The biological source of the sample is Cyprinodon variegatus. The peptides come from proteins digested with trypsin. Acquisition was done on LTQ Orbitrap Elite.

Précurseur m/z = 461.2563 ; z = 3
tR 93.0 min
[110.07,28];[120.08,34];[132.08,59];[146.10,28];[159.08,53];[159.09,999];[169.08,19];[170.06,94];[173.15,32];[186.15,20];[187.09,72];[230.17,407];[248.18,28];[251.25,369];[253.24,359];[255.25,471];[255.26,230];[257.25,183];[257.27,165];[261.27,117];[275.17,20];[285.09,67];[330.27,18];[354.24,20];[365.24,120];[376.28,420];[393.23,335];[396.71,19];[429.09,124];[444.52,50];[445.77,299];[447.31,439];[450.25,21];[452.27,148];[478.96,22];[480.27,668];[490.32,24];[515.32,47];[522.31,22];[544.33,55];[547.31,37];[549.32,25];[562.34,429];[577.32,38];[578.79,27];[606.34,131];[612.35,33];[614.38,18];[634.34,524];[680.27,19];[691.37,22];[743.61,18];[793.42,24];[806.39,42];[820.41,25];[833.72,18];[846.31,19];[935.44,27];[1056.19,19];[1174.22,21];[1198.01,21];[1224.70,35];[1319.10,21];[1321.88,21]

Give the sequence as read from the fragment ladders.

A precursor at m/z 461.2563 with charge 3+ means a neutral mass of 1380.747 Da.

Beginning at water plus a proton (19.018), read the y ions from the C-terminus:
y1 376.28: +357.26 = K(+229.16)
y2 447.31: +71.03 = A
y3 562.34: +115.03 = D
Spacing between the final y ion and MH+: 819.41 = a gap (residues unknown)

b series | from N-terminus | start H+ (1.007):
b1 393.23: +392.22 = Y with the terminal +229.16
b2 480.27: +87.04 = S
b3 577.32: +97.05 = P
b4 634.34: +57.02 = G
b5 820.41: +186.07 = W
b6 935.44: +115.03 = D
Last b ion to whole peptide (MH+, less water): 428.30 = a gap, perhaps A + K(+229.16)

The assignment is [+229.1629]-YSPGWDAK[+229.1629], and calculation gives its mass as 1380.744 Da.

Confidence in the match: 0.99
Fragment assignments: y1 (376.28) | y2 (447.31) | y3 (562.34) | b1 (393.23) | b2 (480.27) | b3 (577.32) | b4 (634.34) | b5 (820.41) | b6 (935.44) | y3-H2O (544.33) | a1 (365.24) | a2 (452.27) | a3 (549.32) | a4 (606.34) | imm W (159.09) | intact tag (230.17)